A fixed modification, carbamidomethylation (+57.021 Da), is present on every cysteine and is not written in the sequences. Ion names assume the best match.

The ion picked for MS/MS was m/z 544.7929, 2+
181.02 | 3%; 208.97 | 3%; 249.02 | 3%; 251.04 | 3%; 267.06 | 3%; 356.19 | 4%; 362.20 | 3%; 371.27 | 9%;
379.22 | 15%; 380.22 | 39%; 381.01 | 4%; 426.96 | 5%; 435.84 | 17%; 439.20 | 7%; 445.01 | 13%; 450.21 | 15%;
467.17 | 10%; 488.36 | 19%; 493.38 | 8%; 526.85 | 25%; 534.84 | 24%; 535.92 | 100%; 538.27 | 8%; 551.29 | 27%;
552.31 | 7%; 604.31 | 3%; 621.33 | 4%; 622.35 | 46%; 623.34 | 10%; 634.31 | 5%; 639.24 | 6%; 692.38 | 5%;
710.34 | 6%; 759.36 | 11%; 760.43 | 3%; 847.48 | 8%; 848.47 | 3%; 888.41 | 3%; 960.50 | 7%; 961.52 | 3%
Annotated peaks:
y1 +R[+6.0201]: 181.02
y3 +PT: 379.22
y4 +A: 450.21
y5 +T: 551.29
y6 +A: 622.35
y7 +H: 759.36
y7^2: 380.22
y8 +E: 888.41
y8^2: 445.01
y9^2 +S: 488.36
b4: 467.17
b5 +A: 538.27
b6 +T: 639.24
b7 +A: 710.34
y3-NH3: 362.20
y6-H2O: 604.31
y7-H2O^2: 371.27
y8-H2O^2: 435.84
b6-H2O: 621.33
b7-H2O: 692.38
a4: 439.20
precursor-H2O^2: 535.92
y5+i: 552.31
y6+i: 623.34
y7+i: 760.43
Call: LSEHATAPTR[+6.0201] - 99%
Modifications: a heavy SILAC label on R10
Backbone bonds with an ion: 8 of 9
Protein: Deoxyuridine 5'-triphosphate nucleotidohydrolase, mitochondrial (DUT, P33316)
Protein positions: 119-128
Taxon: Homo sapiens
Observed mass: 1087.571 Da
Residues whose order the peaks leave open: P8-T9

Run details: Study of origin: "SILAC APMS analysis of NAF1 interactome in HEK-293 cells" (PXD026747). Derived from Homo sapiens. Protease used: trypsin. Acquired on LTQ Orbitrap Elite. Fragment m/z values are accurate only to about 0.5.